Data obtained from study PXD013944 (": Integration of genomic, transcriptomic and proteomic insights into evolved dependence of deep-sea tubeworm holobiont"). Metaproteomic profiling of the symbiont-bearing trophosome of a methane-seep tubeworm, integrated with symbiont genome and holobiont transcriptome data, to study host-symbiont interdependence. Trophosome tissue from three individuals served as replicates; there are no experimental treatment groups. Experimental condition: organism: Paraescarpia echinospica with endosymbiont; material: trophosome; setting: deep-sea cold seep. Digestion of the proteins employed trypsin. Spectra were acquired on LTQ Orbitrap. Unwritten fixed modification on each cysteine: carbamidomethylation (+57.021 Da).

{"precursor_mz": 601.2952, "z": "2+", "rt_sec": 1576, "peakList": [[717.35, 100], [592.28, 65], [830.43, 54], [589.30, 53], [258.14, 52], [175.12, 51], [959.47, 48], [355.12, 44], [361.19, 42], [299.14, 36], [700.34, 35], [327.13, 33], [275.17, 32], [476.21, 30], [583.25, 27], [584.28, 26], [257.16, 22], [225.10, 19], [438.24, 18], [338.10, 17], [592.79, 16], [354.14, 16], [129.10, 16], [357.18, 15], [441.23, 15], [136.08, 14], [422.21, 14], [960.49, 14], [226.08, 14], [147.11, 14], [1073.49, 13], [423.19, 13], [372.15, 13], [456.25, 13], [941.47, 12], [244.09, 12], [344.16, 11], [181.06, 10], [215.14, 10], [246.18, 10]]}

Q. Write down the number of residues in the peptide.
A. 10 residues in total.

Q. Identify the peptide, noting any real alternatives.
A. QNEIQLDADR (confidence 0.99)

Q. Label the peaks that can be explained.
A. 175.12 [y1] | 225.10 [b2-H2O] | 226.08 [b2-NH3] | 344.16 [a3] | 354.14 [b3-H2O] | 355.12 [b3-NH3] | 357.18 [int(NEI)] | 361.19 [y3] | 372.15 [b3] | 476.21 [y4] | 589.30 [y5] | 592.28 [precursor-H2O²⁺] | 700.34 [y6-NH3] | 717.35 [y6] | 830.43 [y7] | 941.47 [y8-H2O] | 959.47 [y8]

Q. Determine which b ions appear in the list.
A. b3.